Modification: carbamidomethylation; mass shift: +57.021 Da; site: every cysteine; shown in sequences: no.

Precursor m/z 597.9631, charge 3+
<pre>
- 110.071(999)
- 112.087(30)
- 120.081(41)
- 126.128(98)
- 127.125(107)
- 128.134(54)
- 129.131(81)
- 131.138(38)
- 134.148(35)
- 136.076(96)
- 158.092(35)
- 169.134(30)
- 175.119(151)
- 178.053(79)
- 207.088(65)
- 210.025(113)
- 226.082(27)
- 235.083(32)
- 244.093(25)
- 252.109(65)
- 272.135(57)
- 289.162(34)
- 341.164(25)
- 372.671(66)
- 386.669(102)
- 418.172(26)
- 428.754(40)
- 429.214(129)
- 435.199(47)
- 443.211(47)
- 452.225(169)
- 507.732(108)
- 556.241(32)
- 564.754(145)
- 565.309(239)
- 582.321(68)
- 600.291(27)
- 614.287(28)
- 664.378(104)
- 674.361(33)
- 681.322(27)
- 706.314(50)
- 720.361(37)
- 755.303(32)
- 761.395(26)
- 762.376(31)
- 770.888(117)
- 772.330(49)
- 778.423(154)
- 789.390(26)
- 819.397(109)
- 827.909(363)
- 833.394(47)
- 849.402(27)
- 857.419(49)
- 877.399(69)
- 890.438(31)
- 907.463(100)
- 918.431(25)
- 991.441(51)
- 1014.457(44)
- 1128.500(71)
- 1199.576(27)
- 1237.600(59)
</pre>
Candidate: HNFRGCIENVIYNR (99%)
Elemental formula: C77H118N26O22S
Calculated monoisotopic mass: 1790.8635 Da
Precursor mass error: +2.2 ppm
Explained intensity: 71%
Bond coverage: 11 of 13
Protein match: Contactin-associated protein 1 (Cntnap1, O54991)
Protein positions: 319-332
Taxon: Mus musculus
Peaks accounted for:
mz,ion
110.071,imm(H)
827.909,y13²⁺
565.309,y4
452.225,y3
778.423,y6
175.119,y1
564.754,b9²⁺
770.888,y12²⁺
819.397,y13-NH3²⁺
507.732,b8²⁺
664.378,y5
386.669,b6²⁺
907.463,y7
136.076,imm(Y)
1128.500,b9
252.109,b2
1237.600,y10
272.135,y2-NH3
772.330,b6
435.199,y3-NH3
443.211,b7²⁺
1014.457,b8
120.081,imm(F)
158.092,y1-NH3
289.162,y2
235.083,b2-NH3
755.303,b6-NH3
556.241,b9-NH3²⁺
890.438,y7-NH3
762.376,y12-NH3²⁺
112.087,imm(R-NH3)
614.287,b10²⁺
226.082,internal-EN-H2O
761.395,y6-NH3
244.093,internal-EN

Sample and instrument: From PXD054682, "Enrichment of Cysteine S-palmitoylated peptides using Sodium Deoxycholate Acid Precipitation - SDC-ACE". Species listed for the study: Acyrthosiphon pisum and Mus musculus. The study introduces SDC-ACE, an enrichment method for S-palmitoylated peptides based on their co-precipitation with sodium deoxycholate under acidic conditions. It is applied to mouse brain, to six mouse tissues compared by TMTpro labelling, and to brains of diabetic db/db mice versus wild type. Experimental condition: material: tissue membrane protein fraction (pooled TMT mix of six tissues); tmt channels: kidney, heart, brain, liver, brown adipose tissue, white adipose tissue (2 replicates each), tissue mixture; extract: SDC-ACE enriched de-palmitoylated peptides; method: TMTpro labelling, high pH RP fractionation, Orbitrap Exploris 480, HCD; fraction: high pH fraction 02. Protein cleavage by trypsin. The method of fragmentation was HCD.